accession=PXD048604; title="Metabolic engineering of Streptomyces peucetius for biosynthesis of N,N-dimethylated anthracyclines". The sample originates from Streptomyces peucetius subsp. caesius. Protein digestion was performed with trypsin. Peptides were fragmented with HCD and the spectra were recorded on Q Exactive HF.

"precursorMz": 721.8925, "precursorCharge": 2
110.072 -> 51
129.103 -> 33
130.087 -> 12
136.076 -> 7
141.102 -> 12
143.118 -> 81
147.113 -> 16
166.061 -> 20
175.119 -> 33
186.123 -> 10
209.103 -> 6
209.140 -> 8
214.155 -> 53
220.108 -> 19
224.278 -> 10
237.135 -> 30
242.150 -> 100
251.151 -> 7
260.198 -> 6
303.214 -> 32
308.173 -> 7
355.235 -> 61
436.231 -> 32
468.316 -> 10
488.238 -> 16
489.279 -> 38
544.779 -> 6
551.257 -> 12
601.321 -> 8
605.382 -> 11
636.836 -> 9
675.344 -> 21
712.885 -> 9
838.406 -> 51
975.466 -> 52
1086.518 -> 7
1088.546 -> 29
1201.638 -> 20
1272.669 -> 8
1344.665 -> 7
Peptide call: [+57.0215]-IALLHYADGEKR (confidence 0.85)
PTMs: carbamidomethylation on the N-terminus
Calculated monoisotopic mass: 1441.7678 Da
Matched intensity: 74%
Bond coverage: 9 of 11
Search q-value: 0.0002
Species: Streptomyces peucetius
Order not fixed by the main ion series: A7-D8, G9-E10
Peak assignments: 110.072 (imm(H)) | 136.076 (imm(Y)) | 143.118 (a1) | 175.119 (y1) | 214.155 (a2) | 242.150 (b2) | 251.151 (LH internal) | 303.214 (y2) | 355.235 (b3) | 468.316 (b4) | 488.238 (y8++) | 489.279 (y4) | 544.779 (y9++) | 601.321 (y10++) | 605.382 (b5) | 636.836 (y11++) | 675.344 (y6) | 712.885 (precursor-H2O++) | 838.406 (y7) | 975.466 (y8) | 1088.546 (y9) | 1201.638 (y10) | 1272.669 (y11)